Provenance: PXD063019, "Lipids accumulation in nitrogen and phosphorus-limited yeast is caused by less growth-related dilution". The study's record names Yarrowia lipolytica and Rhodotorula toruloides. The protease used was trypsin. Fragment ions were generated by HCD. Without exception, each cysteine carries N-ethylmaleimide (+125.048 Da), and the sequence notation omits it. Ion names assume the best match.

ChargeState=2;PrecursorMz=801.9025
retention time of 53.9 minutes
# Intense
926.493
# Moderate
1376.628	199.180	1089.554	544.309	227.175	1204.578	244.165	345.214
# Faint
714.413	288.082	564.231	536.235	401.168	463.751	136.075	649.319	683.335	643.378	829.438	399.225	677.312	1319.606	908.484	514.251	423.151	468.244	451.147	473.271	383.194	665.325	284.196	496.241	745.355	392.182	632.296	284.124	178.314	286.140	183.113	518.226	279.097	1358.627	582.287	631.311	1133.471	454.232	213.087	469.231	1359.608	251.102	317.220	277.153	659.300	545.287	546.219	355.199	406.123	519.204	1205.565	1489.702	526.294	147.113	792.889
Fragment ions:
ion	m/z
y1	147.113
y2	244.165
y3	345.214
y4	473.271
y5	544.309
y6	643.378
y7	714.413
y8	829.438
y9	926.493
y9^2+	463.751
y10	1089.554
y10^2+	545.287
y11	1204.578
y12	1319.606
y13	1376.628
y14	1489.702
y14^2+	745.355
b2	227.175
b3	284.196
b4	399.225
b5	514.251
b6	677.312
y5-18	526.294
y9-18	908.484
y13-18	1358.627
y13-17	1359.608
b5-18	496.241
b6-18	659.300
a2	199.180
a6	649.319
p-18^2+	792.889
internal PD	213.087
internal DY-28	251.102
internal DY	279.097
internal PDA	284.124
internal LGD	286.140
internal GDD	288.082
internal PDAV	383.194
internal LGDD	401.168
internal GDDY	451.147
internal PDAVA	454.232
internal PDAVAQ	582.287
immonium Y	136.075
Possible identities:
1. LLGDDYPDAVAQTPK (99%)
PTMs: none
Mass error: -2.0 ppm
Matched intensity: 85%
Bonds covered: 14 of 14
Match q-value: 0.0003
Residues whose order the peaks leave open: none